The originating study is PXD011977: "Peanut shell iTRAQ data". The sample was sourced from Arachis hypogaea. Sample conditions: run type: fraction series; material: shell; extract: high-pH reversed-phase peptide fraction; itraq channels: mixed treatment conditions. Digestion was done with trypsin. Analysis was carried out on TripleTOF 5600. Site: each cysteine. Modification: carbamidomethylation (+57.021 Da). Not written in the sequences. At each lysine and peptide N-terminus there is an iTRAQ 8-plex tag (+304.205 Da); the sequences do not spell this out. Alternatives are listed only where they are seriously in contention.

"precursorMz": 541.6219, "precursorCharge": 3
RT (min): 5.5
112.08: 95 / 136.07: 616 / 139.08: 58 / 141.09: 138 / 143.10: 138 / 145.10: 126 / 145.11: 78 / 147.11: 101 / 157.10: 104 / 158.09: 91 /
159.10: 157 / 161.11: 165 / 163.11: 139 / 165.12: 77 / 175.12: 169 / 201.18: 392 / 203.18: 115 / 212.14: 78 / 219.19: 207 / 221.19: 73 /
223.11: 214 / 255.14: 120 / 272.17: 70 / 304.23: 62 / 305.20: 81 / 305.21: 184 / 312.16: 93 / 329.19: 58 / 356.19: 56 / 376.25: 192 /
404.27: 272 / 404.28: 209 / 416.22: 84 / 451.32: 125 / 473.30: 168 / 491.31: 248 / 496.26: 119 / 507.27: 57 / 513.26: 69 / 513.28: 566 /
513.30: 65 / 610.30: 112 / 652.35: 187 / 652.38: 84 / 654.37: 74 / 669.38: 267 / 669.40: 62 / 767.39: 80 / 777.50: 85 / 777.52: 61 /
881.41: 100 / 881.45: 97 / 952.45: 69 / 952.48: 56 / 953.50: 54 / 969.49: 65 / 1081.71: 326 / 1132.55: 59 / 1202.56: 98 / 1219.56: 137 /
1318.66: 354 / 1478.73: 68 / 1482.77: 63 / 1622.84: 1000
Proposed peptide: VSYANDRPSGPR (confidence 0.99)
Formula: C62[13C]7H111N22[15N]O22
Calculated mass: 1621.8479 Da
Precursor mass error: -2.5 ppm
Intensity explained: 52%
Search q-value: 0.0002
Protein: RRM domain-containing protein (Ahy_B06g082323, A0A444YN73)
Organism: Arachis hypogaea
Stretches of unproven order: A4-D6
Explained peaks:
  136.07 imm Y
  158.09 y1-NH3
  175.12 y1
  255.14 y2-NH3
  272.17 y2
  305.21 intact tag
  312.16 y3-NH3
  329.19 y3
  404.28 b1
  416.22 y4
  473.30 b2-H2O
  491.31 b2
  496.26 y5-NH3
  513.28 y5
  610.30 y11++
  652.35 y6-NH3
  654.37 b3
  669.38 y6
  767.39 y7-NH3
  881.41 y8-NH3
  952.45 y9-NH3
  969.49 y9
  1132.55 y10
  1202.56 y11-NH3
  1219.56 y11
  1622.84 precursor